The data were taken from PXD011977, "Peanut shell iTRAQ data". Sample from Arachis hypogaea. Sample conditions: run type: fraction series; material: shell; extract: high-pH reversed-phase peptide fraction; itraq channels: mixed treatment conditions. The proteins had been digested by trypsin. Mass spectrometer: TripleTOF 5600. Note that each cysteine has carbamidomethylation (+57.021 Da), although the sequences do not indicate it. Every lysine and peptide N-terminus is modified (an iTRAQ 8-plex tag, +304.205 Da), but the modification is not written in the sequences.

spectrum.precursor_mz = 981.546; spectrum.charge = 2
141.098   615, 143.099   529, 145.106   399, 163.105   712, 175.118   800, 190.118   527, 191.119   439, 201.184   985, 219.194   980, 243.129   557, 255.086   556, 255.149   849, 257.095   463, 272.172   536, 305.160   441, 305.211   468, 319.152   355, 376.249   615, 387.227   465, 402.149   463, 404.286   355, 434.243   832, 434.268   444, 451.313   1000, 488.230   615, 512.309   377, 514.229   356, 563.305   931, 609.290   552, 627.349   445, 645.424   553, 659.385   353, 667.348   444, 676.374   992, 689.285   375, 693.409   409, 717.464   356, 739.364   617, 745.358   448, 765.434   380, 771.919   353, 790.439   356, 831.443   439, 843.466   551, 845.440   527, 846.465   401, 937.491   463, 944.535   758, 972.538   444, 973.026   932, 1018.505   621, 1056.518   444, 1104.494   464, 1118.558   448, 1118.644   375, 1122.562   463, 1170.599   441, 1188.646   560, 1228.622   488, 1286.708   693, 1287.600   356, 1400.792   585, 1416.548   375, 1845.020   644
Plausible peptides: {"EEINEVVAFLQNPR": "almost certain, 99%"}
Modifications: only the fixed ones; Formula: C80[13C]7H140N23[15N]O27; Explained intensity: 25%; Bond coverage: 8 of 13; Measured neutral mass: 1961.077 Da
Labelled peaks:
- 175.118: y(1)
- 255.149: y(2)-NH3
- 272.172: y(2)
- 305.211: intact tag
- 563.305: b(2)
- 627.349: y(5)
- 676.374: b(3)
- 790.439: b(4)
- 944.535: y(8)
- 972.538: prec-H2O++
- 973.026: prec-NH3++
- 1188.646: b(8)
- 1286.708: y(11)